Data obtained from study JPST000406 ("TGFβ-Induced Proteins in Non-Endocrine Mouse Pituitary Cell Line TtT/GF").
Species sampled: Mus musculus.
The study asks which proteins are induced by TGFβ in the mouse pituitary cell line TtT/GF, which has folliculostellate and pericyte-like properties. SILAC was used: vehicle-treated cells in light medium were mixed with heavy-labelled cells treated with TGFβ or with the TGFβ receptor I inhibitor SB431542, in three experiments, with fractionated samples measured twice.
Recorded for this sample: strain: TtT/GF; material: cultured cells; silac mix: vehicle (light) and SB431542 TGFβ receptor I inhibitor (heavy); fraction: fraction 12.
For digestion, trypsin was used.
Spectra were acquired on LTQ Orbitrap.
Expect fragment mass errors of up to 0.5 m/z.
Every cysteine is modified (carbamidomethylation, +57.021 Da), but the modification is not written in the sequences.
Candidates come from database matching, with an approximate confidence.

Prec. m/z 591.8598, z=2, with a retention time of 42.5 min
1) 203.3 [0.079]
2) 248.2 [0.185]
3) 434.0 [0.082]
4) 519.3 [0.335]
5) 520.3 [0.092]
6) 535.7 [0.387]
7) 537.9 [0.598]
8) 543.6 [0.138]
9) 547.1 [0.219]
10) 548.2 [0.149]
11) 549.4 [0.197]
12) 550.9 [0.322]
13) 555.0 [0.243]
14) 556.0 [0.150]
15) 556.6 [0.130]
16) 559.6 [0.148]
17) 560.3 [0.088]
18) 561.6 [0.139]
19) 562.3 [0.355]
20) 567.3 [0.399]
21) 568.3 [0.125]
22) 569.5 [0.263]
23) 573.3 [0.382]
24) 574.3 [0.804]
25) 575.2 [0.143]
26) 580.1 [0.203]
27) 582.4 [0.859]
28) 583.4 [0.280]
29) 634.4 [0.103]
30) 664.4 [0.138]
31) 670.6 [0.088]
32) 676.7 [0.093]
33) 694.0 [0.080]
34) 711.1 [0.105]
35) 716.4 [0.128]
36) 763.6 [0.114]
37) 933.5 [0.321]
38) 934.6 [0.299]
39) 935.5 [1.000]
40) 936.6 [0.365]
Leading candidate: LK[Label:13C(6)]GDVDVSLPK[Label:13C(6)]
Reliability: 99%
Mods: a heavy SILAC label on K2 and a heavy SILAC label on K11
Theoretical neutral mass: 1181.7058 Da
Mass error: -0.7 ppm
Share of listed intensity explained: 41%
Protein: AHNAK nucleoprotein (Ahnak, E9Q616)
Residues: 4049-4059
Species: Mus musculus
Observed mass: 1181.705 Da
Order not shown by the fragments: G3-D4, V7-L9, P10-K11
Fragment ions:
* 935.5 = y9
* 582.4 = precursor-18^2
* 535.7 = y10^2
* 936.6 = y9 isotope
* 519.3 = b5
* 933.5 = b9
* 549.4 = y5
* 248.2 = b2
* 664.4 = y6
* 716.4 = b7-17
* 763.6 = y7
* 634.4 = b6
* 520.3 = b5 isotope